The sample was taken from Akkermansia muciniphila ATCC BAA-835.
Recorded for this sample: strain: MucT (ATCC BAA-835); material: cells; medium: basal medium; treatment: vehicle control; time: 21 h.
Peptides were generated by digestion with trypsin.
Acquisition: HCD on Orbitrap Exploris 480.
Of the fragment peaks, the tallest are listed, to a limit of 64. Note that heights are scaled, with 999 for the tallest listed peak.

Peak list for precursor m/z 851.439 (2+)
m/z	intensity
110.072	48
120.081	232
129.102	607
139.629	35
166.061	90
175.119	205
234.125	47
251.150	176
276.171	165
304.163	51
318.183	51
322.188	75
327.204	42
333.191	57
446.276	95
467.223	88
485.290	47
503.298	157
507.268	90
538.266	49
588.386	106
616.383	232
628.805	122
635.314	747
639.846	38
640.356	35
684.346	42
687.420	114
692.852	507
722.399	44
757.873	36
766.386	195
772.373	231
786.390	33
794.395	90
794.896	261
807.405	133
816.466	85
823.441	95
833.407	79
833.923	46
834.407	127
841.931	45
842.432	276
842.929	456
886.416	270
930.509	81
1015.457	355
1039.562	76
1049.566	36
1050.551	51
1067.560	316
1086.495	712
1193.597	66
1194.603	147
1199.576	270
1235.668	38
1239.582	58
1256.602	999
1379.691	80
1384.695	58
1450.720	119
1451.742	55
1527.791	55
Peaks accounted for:
y1 +R 175.119
y2 +E 304.163
y3 +Y 467.223
y4 +A 538.266
y5 +P 635.314
y6 +H 772.373
y7 +N 886.416
y8 +E 1015.457
y9 +A 1086.495
y10 +L 1199.576
y11 +G 1256.602
y11^2 628.805
y12 +K 1384.695
y12^2 692.852
y13^2 +F 766.386
y14^2 +G 794.896
b3 +LGF 318.183
b4 +K 446.276
b5 +G 503.298
b6 +L 616.383
b7 +A 687.420
b8 +E 816.466
b9 +N 930.509
b10 +H 1067.560
y11-NH3 1239.582
y13-NH3^2 757.873
y14-NH3^2 786.390
b5-H2O 485.290
a6 588.386
a10 1039.562
precursor-H2O^2 842.432
precursor-NH3^2 842.929
int(FK) 276.171
int(GFK) 333.191
immonium H 110.072
immonium F 120.081
Proposed peptides:
* LGFKGLAENHPAYER (prob. 0.99)
Monoisotopic mass: 1700.8635 Da | Explained intensity: 75% | From protein: Transcriptional regulator, MarR family with acetyltransferase activity (Amuc_0834, B2UQD2) | Residues: 293-307 | Residues whose order the peaks leave open: none